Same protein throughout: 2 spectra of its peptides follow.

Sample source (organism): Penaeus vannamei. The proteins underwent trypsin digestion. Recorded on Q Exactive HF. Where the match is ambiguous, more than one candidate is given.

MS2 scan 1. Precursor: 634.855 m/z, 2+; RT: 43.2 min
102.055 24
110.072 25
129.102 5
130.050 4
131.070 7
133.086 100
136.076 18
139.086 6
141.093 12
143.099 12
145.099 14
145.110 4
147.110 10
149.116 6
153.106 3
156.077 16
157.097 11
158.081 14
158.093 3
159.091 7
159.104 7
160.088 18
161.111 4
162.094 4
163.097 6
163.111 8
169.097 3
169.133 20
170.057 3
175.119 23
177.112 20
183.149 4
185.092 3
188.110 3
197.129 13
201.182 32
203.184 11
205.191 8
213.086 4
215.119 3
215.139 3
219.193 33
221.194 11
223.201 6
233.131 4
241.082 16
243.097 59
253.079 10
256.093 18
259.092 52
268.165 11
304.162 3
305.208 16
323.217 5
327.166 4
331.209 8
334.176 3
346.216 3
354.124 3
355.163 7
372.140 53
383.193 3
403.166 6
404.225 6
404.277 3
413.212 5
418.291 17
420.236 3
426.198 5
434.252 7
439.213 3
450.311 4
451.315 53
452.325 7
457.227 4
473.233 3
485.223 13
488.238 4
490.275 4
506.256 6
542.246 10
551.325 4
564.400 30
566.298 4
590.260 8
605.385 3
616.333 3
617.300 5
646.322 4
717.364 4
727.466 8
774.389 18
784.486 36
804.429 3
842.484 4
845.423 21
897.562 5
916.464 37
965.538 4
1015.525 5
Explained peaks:
ion	m/z
y1 +K[iTRAQ8plex]	451.32
y2 +L	564.40
y3 +Y	727.47
y4 +G	784.49
y5 +I	897.56
b2 +[Acetyl]-AE	243.10
b3 +E	372.14
b4 +I	485.22
b5 +G	542.25
a4	457.23
internal IGY	334.18
imm. E	102.06
imm. Y	136.08
ID: [Acetyl]-AEEIGYLK[iTRAQ8plex] (firm)

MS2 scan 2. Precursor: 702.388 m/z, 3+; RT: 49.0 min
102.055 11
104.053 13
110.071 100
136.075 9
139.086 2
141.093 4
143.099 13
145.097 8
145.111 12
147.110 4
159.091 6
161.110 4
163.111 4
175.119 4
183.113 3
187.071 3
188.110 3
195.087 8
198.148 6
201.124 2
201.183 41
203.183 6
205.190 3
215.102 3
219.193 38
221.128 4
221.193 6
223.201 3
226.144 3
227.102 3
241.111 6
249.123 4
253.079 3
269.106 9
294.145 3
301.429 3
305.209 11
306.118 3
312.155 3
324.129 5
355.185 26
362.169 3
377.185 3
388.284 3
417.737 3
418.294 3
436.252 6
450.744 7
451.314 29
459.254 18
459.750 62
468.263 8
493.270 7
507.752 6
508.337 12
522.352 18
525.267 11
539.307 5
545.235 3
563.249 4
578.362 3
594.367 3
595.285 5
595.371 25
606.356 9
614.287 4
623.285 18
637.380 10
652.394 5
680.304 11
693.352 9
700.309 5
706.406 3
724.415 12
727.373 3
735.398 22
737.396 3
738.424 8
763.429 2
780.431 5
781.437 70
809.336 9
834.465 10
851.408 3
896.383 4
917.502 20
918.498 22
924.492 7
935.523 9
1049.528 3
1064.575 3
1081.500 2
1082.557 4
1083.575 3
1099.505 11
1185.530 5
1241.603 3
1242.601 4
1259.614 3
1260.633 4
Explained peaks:
ion	m/z
y1 +K[iTRAQ8plex]	451.31
y2 +A	522.35
y3 +D	637.38
y4 +T	738.42
y6 +DA	924.49
b1 +[iTRAQ8plex]-M	436.25
b2 +G	493.27
b3 +I	606.36
b4 +E	735.40
b5 +V	834.47
b6 +T	935.52
b6-H2O	917.50
b7-H2O	1064.58
a3	578.36
imm. E	102.06
imm. M	104.05
cleaved tag	305.21
b6-H2O iso1	918.50
ID: [iTRAQ8plex]-MGIEVTFVDATDAK[iTRAQ8plex] (firm)

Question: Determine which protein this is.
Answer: cystathionine gamma-lyase (C7M84_006448, A0A423TEZ4).

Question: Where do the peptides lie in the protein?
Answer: AEEIGYLK (2-9), MGIEVTFVDATDAK (124-137).

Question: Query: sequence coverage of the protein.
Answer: The sequence coverage is 22 of 381 residues, equal to 6%.